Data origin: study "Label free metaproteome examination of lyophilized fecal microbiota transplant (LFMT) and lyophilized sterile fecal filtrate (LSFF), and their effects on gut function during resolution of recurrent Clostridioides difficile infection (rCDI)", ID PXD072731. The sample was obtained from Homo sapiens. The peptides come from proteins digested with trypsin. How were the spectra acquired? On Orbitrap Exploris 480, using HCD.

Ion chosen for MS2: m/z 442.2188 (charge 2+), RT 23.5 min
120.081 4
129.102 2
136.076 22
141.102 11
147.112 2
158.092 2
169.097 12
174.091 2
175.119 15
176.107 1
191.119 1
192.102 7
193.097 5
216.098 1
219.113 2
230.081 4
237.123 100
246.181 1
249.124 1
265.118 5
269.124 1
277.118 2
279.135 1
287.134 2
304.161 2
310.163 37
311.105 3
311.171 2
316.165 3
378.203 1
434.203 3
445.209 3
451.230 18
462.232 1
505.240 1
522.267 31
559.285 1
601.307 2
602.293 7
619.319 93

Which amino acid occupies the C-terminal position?
R, arginine.

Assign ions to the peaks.
175.119 (y1); 304.161 (y2); 451.230 (y3); 522.267 (y4); 619.319 (y5); 310.163 (y5²⁺); 265.118 (b2); 158.092 (y1-NH3); 287.134 (y2-NH3); 434.203 (y3-NH3); 505.240 (y4-NH3); 601.307 (y5-H2O); 602.293 (y5-NH3); 237.123 (a2); 141.102 (int PA-CO); 169.097 (int PA); 191.119 (int AF-CO); 219.113 (int AF); 249.124 (int FE-CO); 277.118 (int FE); 316.165 (int PAF); 445.209 (int PAFE); 120.081 (immonium F); 136.076 (immonium Y)

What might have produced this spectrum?
#1 TYPAFER | firm

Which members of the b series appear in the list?
b2.

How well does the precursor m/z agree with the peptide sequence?
The error is -0.6 ppm, given a calculated m/z of 442.2191.

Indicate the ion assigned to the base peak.
At m/z 237.123: a2, corresponding to the first 2 residues (TY), charge 1+, minus CO.

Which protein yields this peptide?
Sucrase-isomaltase, intestinal (SI, P14410), residues 1307 to 1313.